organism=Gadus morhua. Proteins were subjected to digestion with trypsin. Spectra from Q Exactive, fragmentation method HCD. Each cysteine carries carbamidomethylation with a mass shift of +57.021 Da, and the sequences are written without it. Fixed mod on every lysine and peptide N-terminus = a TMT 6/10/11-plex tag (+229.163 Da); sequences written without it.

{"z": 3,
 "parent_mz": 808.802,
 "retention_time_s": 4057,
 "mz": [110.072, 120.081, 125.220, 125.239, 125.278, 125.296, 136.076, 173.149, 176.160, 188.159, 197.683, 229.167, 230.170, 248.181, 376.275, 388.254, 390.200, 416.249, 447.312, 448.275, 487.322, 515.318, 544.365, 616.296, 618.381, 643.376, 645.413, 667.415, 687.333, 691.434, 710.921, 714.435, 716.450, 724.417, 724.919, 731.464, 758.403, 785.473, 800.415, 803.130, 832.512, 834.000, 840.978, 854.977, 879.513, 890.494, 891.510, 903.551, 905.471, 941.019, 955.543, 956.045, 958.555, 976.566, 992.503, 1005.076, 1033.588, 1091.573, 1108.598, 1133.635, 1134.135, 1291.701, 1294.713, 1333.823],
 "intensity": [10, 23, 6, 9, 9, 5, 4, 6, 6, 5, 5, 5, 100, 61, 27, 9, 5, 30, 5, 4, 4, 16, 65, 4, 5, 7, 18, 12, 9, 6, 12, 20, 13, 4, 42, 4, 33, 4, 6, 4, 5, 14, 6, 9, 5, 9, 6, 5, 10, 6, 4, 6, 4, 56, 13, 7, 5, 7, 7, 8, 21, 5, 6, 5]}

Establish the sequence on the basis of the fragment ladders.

The precursor, m/z 808.802 with charge state 3+, has neutral mass 2423.384 Da.

Stepping through the y ions from the C-terminus, beginning from water plus a proton (19.018):
y1 376.275: +357.257 = K(+229.16)
y2 447.312: +71.037 = A
y3 544.365: +97.053 = P
y4 645.413: +101.048 = T
y5 716.450: +71.037 = A
y6 879.513: +163.063 = Y
y7 976.566: +97.053 = P
y8 1333.823: +357.257 = K(+229.16)
The last y ion falls 1090.57 short of MH+, which corresponds to a gap of unknown composition

b series, N-terminal end first, starting from the mass of a proton (1.007):
b1 416.249: +415.242 = W with the terminal +229.16
b2 515.318: +99.069 = V
b3 643.376: +128.058 = Q
b4 758.403: +115.027 = D
b5 905.471: +147.068 = F
b6 992.503: +87.032 = S
b7 1091.573: +99.070 = V

The matched peptide reads WVQDFSVKPYATPAK and has a calculated mass of 2423.382 Da.

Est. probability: 0.99
Matched peaks: [(376.275, "y1"), (447.312, "y2"), (544.365, "y3"), (645.413, "y4"), (716.450, "y5"), (879.513, "y6"), (976.566, "y7"), (1333.823, "y8"), (667.415, "y8(2+)"), (834.000, "y11(2+)"), (891.510, "y12(2+)"), (955.543, "y13(2+)"), (1005.076, "y14(2+)"), (416.249, "b1"), (515.318, "b2"), (643.376, "b3"), (758.403, "b4"), (905.471, "b5"), (992.503, "b6"), (1091.573, "b7"), (724.919, "b8(2+)"), (854.977, "b10(2+)"), (890.494, "b11(2+)"), (941.019, "b12(2+)"), (958.555, "y7-18"), (388.254, "a1"), (487.322, "a2"), (803.130, "precursor-17(3+)"), (618.381, "KPY internal"), (691.434, "FSVK internal"), (120.081, "F immonium"), (136.076, "Y immonium"), (230.170, "tag ion"), (956.045, "y13(2+)+i")]